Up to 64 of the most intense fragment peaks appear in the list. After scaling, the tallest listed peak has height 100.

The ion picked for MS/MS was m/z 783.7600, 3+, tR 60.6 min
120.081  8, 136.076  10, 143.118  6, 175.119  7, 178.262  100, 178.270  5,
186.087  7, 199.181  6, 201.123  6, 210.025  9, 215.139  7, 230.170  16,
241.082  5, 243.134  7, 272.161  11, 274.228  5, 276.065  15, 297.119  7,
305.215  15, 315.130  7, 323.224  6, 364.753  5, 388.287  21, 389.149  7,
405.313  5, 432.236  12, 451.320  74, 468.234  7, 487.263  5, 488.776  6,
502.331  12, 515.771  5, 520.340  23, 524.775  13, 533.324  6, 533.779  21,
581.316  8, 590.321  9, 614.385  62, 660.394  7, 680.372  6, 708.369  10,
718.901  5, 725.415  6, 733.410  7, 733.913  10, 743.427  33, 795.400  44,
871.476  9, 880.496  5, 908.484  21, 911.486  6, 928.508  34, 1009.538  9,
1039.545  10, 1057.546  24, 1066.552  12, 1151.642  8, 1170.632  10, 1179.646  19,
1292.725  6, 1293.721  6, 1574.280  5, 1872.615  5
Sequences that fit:
1. SK[TMTpro]C[Carbamidomethyl]DITGLIEGQEYK[TMTpro] 0.99
Modifications: a TMTpro tag on K2, carbamidomethylation on C3 and a TMTpro tag on K15
Monoisotopic mass: 2348.2543 Da
Precursor mass error: +1.6 ppm
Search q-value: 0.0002
Order taken from the database: S1-K2
Identified fragments: {"136.076": "immonium Y", "186.087": "int. GQ", "215.139": "int. IT", "243.134": "int. IE", "272.161": "int. ITG", "276.065": "int. C[Carbamidomethyl]D", "297.119": "int. EGQ-H2O", "305.215": "cleaved tag", "315.130": "int. EGQ", "389.149": "int. C[Carbamidomethyl]DI", "451.320": "y1", "502.331": "b2-H2O", "520.340": "b2", "524.775": "b7-H2O++", "533.779": "b7++", "581.316": "b8-H2O++", "590.321": "b8++", "614.385": "y2", "680.372": "b3", "708.369": "int. K[TMTpro]C[Carbamidomethyl]D", "725.415": "y3-H2O", "743.427": "y3", "795.400": "b4", "871.476": "y4", "908.484": "b5", "911.486": "y5-NH3", "928.508": "y5", "1009.538": "b6", "1039.545": "y6-H2O", "1057.546": "y6", "1066.552": "b7", "1151.642": "a8", "1170.632": "y7", "1179.646": "b8", "1292.725": "b9", "1293.721": "b9 13C"}

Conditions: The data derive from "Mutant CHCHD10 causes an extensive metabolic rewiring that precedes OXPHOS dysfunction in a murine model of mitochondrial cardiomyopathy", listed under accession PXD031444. In terms of species, the sample is from Mus musculus. The sample: material: heart. Peptides were generated by digestion with trypsin. Fragmentation: HCD; instrument: Orbitrap Fusion Lumos.